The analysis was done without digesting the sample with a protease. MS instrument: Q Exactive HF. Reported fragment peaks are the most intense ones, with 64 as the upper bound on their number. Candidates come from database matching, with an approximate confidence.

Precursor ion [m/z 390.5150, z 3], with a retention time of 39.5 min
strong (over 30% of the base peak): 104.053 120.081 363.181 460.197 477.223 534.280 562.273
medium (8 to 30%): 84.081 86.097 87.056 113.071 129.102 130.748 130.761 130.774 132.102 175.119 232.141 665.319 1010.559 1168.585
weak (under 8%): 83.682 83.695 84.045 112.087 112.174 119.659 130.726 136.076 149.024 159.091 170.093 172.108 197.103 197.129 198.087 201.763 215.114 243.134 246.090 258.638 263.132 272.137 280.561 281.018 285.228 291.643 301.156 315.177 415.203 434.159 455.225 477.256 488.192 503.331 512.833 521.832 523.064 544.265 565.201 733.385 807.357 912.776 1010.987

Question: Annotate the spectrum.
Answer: 175.12 y1, 232.14 y2, 363.18 y3, 477.22 y4, 562.27 b6, 807.36 b8, 215.11 y2-NH3, 460.20 y4-NH3, 197.10 b2-NH3, 544.27 b6-H2O, 534.28 a6, 246.09 internal MN, 87.06 immonium N, 104.05 immonium M, 112.09 immonium R-NH3, 120.08 immonium F

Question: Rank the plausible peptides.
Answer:
1. GRFGSGMNMGR (confidence 99%)